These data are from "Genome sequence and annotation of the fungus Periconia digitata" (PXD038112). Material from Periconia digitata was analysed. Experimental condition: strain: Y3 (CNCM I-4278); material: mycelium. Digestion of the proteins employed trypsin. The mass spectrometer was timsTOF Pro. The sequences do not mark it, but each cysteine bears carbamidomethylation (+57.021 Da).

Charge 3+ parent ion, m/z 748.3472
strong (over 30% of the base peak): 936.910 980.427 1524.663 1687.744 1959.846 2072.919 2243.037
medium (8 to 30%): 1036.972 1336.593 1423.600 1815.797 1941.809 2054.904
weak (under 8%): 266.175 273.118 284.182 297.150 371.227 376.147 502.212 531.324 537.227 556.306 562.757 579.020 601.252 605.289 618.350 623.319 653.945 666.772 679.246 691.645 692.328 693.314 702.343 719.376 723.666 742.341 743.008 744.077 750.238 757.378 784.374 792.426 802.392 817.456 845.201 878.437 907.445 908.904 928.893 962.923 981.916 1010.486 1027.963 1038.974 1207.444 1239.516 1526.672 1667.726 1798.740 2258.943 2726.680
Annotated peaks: y4 (531.324), y5 +S (618.350), y9^2 (562.757), y11 +PD (1336.593), y12 +S (1423.600), y13 +T (1524.663), y14 +Y (1687.744), y15 +Q (1815.797), y16^2 +G (936.910), y17 +S (1959.846), y17^2 (980.427), y18 +I (2072.919), y18^2 (1036.972), y18^3 (691.645), b4 (371.227), b6 +GQ (556.306), b7 +Y (719.376), b9 +TS (907.445), y15-NH3 (1798.740), y17-H2O (1941.809), y18-H2O (2054.904), y18-H2O^2 (1027.963), b7-NH3 (702.343), b8-H2O (802.392), parent-H2O^3 (742.341), parent (2243.037), SGQ internal (273.118)
Leading candidate: GLISGQYTSPDDFEDSDIRK
Conf.: very strong, 99%
Theoretical neutral mass: 2242.0390 Da
Mass error: -8.6 ppm
Protein: NADP-dependent oxidoreductase domain-containing protein (PDIGIT_LOCUS15023, A0A9W4XSD0)
Protein positions: 214-233
Neutral mass: 2242.020 Da
Residues the ladder does not order: G1-L2, P10-D11, D12-D15, D17-K20